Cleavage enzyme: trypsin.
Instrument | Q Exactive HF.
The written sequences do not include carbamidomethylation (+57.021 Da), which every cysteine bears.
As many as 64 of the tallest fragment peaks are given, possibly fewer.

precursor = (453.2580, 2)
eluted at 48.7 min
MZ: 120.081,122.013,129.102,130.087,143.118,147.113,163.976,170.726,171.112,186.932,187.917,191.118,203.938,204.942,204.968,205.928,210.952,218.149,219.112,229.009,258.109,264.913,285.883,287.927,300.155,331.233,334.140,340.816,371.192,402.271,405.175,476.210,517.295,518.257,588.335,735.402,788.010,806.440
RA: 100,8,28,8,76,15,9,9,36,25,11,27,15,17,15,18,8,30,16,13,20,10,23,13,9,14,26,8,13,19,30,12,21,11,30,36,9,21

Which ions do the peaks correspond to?
y1+ +K = 147.113, y2+ +A = 218.149, y3+ +L = 331.233, y4+ +A = 402.271, y5+ +D = 517.295, y6+ +A = 588.335, y7+ +F = 735.402, y8+ +A = 806.440, b2+ +VA = 171.112, y1-H2O+ = 129.102, y1-NH3+ = 130.087, a2+ = 143.118, int AF-CO = 191.118, int AF = 219.112, int ADA = 258.109, int DAL = 300.155, int FAD = 334.140, int ADAL = 371.192, int AFAD = 405.175, Imm-F = 120.081

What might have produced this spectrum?
VAFADALAK
Match probability: 99%